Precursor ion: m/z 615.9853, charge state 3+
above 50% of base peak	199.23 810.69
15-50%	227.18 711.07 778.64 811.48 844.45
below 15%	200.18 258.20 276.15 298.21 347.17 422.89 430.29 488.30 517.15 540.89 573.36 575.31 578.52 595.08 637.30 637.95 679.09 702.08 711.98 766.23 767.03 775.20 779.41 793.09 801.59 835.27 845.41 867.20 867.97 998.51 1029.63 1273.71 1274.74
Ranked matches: {"LIAQM(ox)PFGKPTASPDEK": "very strong, 99%"}
Elemental formula: C82H132N20O26S | Theoretical neutral mass: 1844.9342 Da | Matched intensity: 68% | Protein: Nitroreductase (Ccel_2494, B8I657) | Location: 170-186 | Organism: Ruminiclostridium cellulolyticum | Observed mass: 1844.934 Da | Order taken from the database: P6-F7, G8-K9, P10-A12, P14-D15, E16-K17
Peak identities: a2 (199.23), b2 (227.18), y2-H2O (258.20), y2 (276.15), b3 (298.21), y8^2+ (422.89), y4 (488.30), b5 (573.36), y5 (575.31), y12^2+ (637.30), y13-H2O^2+ (702.08), y13^2+ (711.07), y14^2+ (775.20), y15-H2O^2+ (801.59), y15^2+ (810.69), y8 (844.45), y8 iso1 (845.41), y16^2+ (867.20), y10 (1029.63), y12 (1273.71), y12 iso1 (1274.74)

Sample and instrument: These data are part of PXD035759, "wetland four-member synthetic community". Recorded for this sample: organism: Ruminiclostridium cellulolyticum + Desulfovibrio vulgaris + Methanospirillum hungatei + Methanosaeta concilii; strain: H10 + Hildenborough + JF-1 + GP6; material: cells (quad-culture cell pellet); medium: modified VM medium with 10 g/L cellulose. The protein sample was treated with trypsin for digestion. Acquisition details: instrument LTQ Orbitrap Elite, fragmentation HCD. Low-resolution MS/MS; allow 0.5 m/z on fragment masses.